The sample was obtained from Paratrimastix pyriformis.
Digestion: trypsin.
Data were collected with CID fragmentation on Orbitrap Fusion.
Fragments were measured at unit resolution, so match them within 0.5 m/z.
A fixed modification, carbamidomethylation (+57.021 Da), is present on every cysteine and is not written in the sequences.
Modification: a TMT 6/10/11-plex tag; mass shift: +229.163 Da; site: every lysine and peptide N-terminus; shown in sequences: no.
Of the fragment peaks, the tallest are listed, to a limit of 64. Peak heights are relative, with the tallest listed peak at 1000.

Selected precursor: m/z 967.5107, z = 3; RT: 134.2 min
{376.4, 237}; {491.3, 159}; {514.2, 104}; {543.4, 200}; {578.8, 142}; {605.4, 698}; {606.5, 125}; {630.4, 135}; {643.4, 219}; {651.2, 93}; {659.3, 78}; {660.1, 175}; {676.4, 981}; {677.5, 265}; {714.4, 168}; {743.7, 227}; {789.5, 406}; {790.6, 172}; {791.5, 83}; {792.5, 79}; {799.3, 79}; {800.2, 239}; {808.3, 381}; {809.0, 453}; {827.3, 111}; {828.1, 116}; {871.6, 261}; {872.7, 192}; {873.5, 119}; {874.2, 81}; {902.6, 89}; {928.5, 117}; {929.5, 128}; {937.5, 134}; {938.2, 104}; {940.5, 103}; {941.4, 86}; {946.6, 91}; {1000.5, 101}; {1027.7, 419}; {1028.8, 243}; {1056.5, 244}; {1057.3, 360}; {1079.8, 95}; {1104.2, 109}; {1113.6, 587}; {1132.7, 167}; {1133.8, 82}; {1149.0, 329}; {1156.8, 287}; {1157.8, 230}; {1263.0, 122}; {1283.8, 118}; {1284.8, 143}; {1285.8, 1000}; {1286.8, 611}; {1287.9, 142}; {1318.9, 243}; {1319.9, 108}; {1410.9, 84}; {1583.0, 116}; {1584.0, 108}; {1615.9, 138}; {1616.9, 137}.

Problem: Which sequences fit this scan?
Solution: LTVSLGAGVEEPAEGEDDLLANDK
Conf.: secure

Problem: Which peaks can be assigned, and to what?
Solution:
376.4 y1
491.3 y2
605.4 y3
676.4 y4
789.5 y5
902.6 y6
1132.7 y8
660.1 y10^2
1615.9 y13
808.3 y13^2
937.5 y15^2
1079.8 y19^2
543.4 b3
630.4 b4
743.7 b5
871.6 b7
1027.7 b9
1156.8 b10
1285.8 b11
1583.0 b14
1056.5 b19^2
1149.0 b21^2
659.3 y4-NH3
799.3 y13-H2O^2
1104.2 b20-H2O^2
928.5 b8 or y15-H2O^2
606.5 y3 iso1
677.5 y4 iso1
790.6 y5 iso1
1028.8 b9 iso1
1133.8 y8 iso1
1157.8 b10 iso1
1286.8 b11 iso1
1584.0 b14 iso1
1616.9 y13 iso1

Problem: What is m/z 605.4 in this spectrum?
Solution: mz=605.4; ion=y3; description=the last 3 residues (NDK), charge 1+

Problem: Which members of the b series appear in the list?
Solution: b3, b4, b5, b7, b9, b10, b11, b14, b19 and b21.

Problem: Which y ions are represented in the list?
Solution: y1, y2, y3, y4, y5, y6, y8, y10, y13, y15 and y19.

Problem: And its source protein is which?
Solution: DNA replication licensing factor MCM6 (PAPYR_5824, A0ABQ8UM58), residues 672 to 695.